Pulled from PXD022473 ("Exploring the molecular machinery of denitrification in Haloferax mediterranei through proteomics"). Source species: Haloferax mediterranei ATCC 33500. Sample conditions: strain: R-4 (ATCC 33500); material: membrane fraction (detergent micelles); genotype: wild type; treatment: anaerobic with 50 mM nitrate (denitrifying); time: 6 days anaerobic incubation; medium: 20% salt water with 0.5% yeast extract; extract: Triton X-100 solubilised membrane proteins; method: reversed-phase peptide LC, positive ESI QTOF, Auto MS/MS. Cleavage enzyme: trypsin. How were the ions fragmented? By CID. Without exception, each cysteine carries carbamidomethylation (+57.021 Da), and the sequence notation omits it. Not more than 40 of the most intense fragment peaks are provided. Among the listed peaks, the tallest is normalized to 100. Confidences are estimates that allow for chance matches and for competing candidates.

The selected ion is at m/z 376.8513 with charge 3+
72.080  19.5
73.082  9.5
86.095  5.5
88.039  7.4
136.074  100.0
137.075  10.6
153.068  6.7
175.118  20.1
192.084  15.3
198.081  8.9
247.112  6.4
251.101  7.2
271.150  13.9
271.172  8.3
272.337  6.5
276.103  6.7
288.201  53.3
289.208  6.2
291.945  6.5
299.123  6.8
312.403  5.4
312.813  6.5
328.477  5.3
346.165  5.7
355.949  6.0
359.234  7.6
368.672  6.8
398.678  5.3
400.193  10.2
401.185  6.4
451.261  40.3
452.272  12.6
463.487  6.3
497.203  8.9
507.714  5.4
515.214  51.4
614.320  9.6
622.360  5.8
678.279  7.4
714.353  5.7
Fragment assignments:
175.118 → y1 +R
288.201 → y2 +L
451.261 → y3 +Y
614.320 → y4 +Y
271.150 → b2 +RN
400.193 → b3 +E
515.214 → b4 +D
678.279 → b5 +Y
271.172 → y2-NH3
192.084 → b3-NH3²⁺
497.203 → b4-H2O
86.095 → imm L/I
88.039 → imm D
136.074 → imm Y
Leading candidate: RNEDYYLR (0.99)
Modifications: none | Elemental formula: C49H73N15O16 | Calculated mass: 1127.5360 Da | Precursor error: -3.5 ppm | Cleavages seen: 6 of 7 | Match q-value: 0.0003 | Order not shown by the fragments: R1-N2